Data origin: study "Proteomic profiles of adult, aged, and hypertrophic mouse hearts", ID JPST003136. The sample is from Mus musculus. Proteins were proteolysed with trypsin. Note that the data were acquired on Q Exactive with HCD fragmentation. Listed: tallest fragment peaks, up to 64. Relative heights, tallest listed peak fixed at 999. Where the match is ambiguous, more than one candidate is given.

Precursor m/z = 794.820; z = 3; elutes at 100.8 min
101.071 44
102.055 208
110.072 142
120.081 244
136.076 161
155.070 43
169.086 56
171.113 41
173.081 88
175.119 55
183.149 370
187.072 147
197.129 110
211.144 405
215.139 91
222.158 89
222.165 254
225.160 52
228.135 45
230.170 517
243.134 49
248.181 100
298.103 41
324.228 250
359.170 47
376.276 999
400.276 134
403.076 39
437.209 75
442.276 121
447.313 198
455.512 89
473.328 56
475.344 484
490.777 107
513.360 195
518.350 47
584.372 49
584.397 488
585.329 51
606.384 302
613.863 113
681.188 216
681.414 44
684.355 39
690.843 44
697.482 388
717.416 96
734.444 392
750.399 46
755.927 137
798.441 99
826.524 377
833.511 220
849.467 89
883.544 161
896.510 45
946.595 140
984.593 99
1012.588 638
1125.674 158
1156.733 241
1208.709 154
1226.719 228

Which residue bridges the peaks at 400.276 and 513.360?
The spacing of 113.084 matches leucine or isoleucine (L/I), whose residue mass is 113.084.

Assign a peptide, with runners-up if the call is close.
(+229.16)-GLLALEGELTPILVQMVK(+229.16)
Confidence in the match: 99%

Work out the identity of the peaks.
101.071 = Q immonium; 102.055 = E immonium; 183.149 = int. PI-28; 187.072 = int. EG; 197.129 = int. LT-18; 211.144 = int. PI; 215.139 = int. LT; 228.135 = int. VQ; 230.170 = tag ion; 243.134 = int. LE; 324.228 = int. PIL; 376.276 = y1; 400.276 = b2; 475.344 = y2; 513.360 = b3; 584.397 = b4; 606.384 = y3; 697.482 = b5; 717.416 = y4-17; 734.444 = y4; 826.524 = b6; 833.511 = y5; 883.544 = b7; 946.595 = y6; 984.593 = a8; 1012.588 = b8; 1125.674 = b9; 1156.733 = y8; 1208.709 = b10-18; 1226.719 = b10

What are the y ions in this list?
y1, y2, y3, y4, y5, y6 and y8.